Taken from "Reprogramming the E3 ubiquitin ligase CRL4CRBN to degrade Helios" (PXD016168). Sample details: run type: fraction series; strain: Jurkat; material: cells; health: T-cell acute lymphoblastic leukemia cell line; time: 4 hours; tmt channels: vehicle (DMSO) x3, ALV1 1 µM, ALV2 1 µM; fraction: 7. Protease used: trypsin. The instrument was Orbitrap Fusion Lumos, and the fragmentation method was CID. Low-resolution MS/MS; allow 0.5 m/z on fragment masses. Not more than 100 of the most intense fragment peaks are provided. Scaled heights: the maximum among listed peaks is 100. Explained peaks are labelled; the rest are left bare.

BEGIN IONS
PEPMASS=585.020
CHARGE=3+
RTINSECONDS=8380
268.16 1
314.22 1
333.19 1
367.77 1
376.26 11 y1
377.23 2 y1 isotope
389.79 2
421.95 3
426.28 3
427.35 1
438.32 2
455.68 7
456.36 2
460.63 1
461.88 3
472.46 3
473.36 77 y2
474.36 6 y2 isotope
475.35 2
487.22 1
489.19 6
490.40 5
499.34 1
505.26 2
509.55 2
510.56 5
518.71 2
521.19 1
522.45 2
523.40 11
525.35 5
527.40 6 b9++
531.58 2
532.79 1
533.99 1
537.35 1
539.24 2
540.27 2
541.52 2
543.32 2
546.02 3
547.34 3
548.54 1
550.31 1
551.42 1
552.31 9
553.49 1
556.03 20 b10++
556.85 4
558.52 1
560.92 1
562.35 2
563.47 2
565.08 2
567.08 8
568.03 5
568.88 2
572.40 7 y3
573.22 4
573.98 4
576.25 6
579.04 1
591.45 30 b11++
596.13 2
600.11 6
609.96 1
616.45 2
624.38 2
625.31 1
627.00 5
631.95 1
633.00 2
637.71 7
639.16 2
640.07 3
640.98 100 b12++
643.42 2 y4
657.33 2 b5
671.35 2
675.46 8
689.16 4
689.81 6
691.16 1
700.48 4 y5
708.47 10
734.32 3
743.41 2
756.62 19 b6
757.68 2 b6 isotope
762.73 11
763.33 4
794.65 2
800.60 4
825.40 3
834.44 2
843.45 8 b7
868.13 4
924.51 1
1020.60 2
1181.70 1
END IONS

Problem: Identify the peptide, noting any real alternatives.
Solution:
1) (tmt)-GPAMAVSPLGAVPK(tmt) (0.99)

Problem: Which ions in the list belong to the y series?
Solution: y1, y2, y3, y4 and y5.

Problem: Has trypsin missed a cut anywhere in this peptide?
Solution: Missed cleavages: none.

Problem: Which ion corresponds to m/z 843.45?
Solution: The ion b7 gives the peak at m/z 843.45; it corresponds to the first 7 residues (GPAMAVS), charge 1+.